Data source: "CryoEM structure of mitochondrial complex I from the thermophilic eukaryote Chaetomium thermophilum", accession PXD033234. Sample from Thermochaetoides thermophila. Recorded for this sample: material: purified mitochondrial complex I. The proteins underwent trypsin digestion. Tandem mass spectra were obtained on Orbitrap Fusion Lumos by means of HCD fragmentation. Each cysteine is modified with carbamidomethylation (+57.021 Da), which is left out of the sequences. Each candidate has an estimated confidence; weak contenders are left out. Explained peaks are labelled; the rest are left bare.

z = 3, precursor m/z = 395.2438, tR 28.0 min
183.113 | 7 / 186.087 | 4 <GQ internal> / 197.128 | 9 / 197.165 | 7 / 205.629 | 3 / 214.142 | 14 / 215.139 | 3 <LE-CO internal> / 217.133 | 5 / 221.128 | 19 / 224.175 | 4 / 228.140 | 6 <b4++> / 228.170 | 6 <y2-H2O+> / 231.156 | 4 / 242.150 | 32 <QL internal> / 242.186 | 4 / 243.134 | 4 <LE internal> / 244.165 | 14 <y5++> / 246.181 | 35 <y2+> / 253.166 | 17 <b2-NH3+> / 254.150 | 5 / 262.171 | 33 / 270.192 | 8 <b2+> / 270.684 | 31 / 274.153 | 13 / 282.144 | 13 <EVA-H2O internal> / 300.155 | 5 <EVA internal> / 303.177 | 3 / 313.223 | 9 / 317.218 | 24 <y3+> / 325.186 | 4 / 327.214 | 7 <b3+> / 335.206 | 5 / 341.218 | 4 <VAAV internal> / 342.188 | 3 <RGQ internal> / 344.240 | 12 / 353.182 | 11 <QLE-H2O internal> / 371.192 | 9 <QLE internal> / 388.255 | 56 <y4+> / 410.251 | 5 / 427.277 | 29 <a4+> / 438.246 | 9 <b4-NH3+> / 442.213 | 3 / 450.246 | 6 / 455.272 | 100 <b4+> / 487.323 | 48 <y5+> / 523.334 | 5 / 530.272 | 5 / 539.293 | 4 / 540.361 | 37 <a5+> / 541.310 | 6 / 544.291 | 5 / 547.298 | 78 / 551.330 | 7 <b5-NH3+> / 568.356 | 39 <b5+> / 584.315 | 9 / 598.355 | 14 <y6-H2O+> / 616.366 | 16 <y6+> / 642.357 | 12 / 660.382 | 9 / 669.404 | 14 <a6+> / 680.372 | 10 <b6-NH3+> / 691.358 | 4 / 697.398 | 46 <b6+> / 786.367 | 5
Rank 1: LRGQLEVAAVK (prob. 99%)
Mods: none; Molecular formula: C52H94N16O15; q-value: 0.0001; Source protein: Mitochondrial heat shock protein 60-like protein (CTHT_0006080, G0RYB3)